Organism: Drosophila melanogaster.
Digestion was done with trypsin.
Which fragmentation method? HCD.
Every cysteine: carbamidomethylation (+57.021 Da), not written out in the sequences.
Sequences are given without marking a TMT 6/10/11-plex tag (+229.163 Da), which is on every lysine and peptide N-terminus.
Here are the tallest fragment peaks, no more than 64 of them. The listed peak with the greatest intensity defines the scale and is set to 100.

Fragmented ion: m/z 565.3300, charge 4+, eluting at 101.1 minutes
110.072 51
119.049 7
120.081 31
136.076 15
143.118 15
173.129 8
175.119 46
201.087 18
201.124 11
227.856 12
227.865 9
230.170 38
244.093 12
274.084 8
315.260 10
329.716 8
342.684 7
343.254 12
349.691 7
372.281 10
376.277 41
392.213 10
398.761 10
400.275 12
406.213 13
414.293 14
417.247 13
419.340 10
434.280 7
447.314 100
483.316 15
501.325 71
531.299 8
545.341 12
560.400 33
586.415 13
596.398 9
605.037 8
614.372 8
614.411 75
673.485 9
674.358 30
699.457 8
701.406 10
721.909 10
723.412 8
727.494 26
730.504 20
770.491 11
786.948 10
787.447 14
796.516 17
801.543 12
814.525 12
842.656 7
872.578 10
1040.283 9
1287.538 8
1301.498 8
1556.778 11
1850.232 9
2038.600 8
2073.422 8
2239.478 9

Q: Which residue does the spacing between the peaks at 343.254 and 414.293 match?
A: The residue mass of alanine (A) is 71.037, which matches the gap of 71.039.

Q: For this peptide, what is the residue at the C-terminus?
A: Lysine, written K.

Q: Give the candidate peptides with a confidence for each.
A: LASIISAEGDAEAAGLLAK
Match confidence: 99%

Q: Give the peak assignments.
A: y1 +K (376.277); y2 +A (447.314); y3 +L (560.400); y4 +L (673.485); y5 +G (730.504); y6 +A (801.543); y7 +A (872.578); b1 +L (343.254); b2 +A (414.293); b3 +S (501.325); b4 +I (614.411); b5 +I (727.494); b6 +S (814.525); b3-H2O (483.316); b4-H2O (596.398); b6-H2O (796.516); a1 (315.260); a4 (586.415); int. SI-CO (173.129); int. AE (201.087); int. SI (201.124); int. GDA (244.093); whole tag (230.170)

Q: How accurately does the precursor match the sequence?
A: Theoretical m/z 565.3307; mass error -1.2 ppm.

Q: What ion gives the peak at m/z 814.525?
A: Identity of m/z 814.525: b6 - the first 6 residues (LASIIS), charge 1+.

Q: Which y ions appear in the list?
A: y1, y2, y3, y4, y5, y6 and y7.